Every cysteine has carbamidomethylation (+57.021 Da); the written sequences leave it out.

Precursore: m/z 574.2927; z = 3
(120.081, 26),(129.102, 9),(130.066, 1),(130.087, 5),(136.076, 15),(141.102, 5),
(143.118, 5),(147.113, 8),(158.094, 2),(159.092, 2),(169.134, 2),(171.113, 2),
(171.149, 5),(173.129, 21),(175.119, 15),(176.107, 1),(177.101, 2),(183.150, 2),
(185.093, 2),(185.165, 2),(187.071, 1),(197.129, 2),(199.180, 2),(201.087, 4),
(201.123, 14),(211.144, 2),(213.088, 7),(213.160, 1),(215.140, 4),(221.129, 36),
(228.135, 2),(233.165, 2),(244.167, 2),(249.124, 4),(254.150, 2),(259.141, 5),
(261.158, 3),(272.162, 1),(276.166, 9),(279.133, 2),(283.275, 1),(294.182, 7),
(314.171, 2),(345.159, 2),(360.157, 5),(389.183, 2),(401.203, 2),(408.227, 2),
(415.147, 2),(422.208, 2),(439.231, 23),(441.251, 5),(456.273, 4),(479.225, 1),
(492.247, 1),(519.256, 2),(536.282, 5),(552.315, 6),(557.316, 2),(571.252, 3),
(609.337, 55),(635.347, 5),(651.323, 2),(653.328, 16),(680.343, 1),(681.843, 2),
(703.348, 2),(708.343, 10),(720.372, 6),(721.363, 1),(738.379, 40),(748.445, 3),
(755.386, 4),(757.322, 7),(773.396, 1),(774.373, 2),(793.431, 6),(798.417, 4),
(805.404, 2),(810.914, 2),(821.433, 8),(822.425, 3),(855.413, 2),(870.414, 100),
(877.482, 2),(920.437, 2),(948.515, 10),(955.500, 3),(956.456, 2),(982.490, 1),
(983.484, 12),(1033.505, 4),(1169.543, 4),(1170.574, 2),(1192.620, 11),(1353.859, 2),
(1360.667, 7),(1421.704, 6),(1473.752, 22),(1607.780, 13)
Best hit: IWRPSDDIEGIYTR
Reliability: 99%
Could also be: none found
Mods: none; Molecular formula: C77H117N21O24; Monoisotopic mass: 1719.8580 Da; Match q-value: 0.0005; Observed mass: 1719.856 Da; Residues whose order the peaks leave open: P4-D6
Peak annotations: [(175.119, "y1 +R"), (276.166, "y2 +T"), (439.231, "y3 +Y"), (552.315, "y4 +I"), (609.337, "y5 +G"), (738.379, "y6 +E"), (1421.704, "y12"), (1607.780, "y13 +W"), (456.273, "b3 +IWR"), (755.386, "b6 +PSD"), (870.414, "b7 +D"), (492.247, "b8^2 +I"), (158.094, "y1-NH3"), (259.141, "y2-NH3"), (422.208, "y3-NH3"), (720.372, "y6-H2O"), (143.118, "internal GI-CO"), (171.113, "internal GI"), (185.093, "internal PS"), (187.071, "internal EG"), (415.147, "internal PSDD"), (136.076, "imm. Y"), (159.092, "imm. W")]

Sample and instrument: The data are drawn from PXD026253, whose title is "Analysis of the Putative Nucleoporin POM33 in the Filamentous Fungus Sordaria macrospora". Sample organism: Sordaria macrospora. Recorded for this sample: material: mycelium; medium: biomalt maize medium (BMM), liquid; time: 3 days growth; extract: anti-TagRFP-T pulldown, in-gel tryptic digest. Protease used: trypsin. Instrument | Q Exactive HF. Fragment m/z values are singly charged equivalents where a charge could be assigned, and as recorded otherwise.